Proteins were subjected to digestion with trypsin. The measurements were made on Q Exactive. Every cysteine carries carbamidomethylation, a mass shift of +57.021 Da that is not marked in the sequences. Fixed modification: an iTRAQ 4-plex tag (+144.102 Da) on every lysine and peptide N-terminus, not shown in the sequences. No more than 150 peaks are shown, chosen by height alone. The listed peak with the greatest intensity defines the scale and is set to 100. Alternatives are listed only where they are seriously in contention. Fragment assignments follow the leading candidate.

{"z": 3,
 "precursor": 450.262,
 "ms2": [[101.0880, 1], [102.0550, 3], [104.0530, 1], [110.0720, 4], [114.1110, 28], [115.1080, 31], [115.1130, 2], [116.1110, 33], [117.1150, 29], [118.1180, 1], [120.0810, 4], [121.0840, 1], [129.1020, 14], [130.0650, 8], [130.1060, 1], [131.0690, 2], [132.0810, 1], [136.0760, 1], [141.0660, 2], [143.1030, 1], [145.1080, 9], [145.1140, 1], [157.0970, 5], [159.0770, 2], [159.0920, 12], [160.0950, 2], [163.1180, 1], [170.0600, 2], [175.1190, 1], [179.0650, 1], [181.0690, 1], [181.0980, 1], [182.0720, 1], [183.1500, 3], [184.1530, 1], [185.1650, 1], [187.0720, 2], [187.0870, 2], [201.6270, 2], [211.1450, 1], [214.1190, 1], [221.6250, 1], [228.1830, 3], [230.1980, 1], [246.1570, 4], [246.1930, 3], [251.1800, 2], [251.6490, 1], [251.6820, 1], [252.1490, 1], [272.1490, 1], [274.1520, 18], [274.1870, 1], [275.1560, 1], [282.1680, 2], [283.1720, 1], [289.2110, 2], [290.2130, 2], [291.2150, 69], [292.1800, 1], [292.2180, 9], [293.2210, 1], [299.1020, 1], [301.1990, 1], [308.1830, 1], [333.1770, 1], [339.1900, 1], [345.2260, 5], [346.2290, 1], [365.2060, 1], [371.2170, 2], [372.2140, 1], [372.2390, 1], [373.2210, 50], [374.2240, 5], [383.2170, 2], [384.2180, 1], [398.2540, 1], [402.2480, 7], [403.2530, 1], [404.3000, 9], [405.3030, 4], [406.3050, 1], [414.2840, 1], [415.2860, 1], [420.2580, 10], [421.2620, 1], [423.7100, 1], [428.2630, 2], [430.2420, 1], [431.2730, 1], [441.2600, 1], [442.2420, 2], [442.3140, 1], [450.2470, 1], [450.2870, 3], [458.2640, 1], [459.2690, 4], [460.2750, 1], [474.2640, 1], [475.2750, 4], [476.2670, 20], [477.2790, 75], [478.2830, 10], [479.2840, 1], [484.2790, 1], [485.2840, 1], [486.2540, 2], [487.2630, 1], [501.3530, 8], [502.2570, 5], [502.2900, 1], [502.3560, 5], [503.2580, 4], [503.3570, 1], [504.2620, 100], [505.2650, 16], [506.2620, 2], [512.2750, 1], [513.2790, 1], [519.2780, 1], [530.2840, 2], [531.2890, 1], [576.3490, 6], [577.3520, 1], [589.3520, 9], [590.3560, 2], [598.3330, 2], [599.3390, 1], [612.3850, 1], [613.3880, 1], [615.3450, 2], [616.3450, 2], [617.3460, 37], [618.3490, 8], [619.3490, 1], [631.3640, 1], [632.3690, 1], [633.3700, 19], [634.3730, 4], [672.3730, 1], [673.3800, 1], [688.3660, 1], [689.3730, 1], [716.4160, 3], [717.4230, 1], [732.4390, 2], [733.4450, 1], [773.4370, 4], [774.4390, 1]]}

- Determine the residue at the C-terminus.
  Lysine, i.e. K.

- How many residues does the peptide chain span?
  The peptide is 10 residues long.

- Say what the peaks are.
  504.2620 b3, 477.2790 y3, 291.2150 y1, 373.2210 b2, 617.3460 b4, 116.1110 tag reporter, 115.1080 tag reporter, 117.1150 tag reporter, 114.1110 tag reporter, 476.2670 a3, 633.3700 y5, 274.1520 b1, 505.2650 b3 iso1, 129.1020 internal VG-CO, 420.2580 y2, 478.2830 y3 iso1, 589.3520 a4, 145.1080 intact tag, 292.2180 y1 iso1, 618.3490 b4 iso1, 402.2480 y2-H2O, 576.3490 y4, 374.2240 b2 iso1, 345.2260 a2, 157.0970 internal VG, 773.4370 b6, 246.1570 a1, 634.3730 y5 iso1, 459.2690 y3-H2O, 716.4160 b5, 102.0550 immonium E, 159.0770 internal GE-CO, 486.2540 b3-H2O, 590.3560 a4 iso1, 201.6270 y2-H2O++, 732.4390 y6, 115.1130 tag reporter, 187.0720 internal GE, 104.0530 immonium M, 214.1190 internal GVG, 421.2620 y2 iso1, 774.4390 b6 iso1, 275.1560 b1 iso1, 619.3490 b4 iso2, 577.3520 y4 iso1, 479.2840 y3 iso2, 308.1830 y5-H2O++, 274.1870 y1-NH3, 118.1180 tag reporter iso1, 403.2530 y2-H2O iso1, 130.1060 internal VG-CO iso1, 717.4230 b5 iso1, 293.2210 y1 iso2, 460.2750 y3-H2O iso1, 733.4450 y6 iso1, 346.2290 a2 iso1

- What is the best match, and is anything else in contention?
  EVMIVGVGEK
P(correct): 0.99
Other possibilities: nothing close

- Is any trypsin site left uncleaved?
  None were missed.

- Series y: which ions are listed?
  y1, y2, y3, y4, y5 and y6.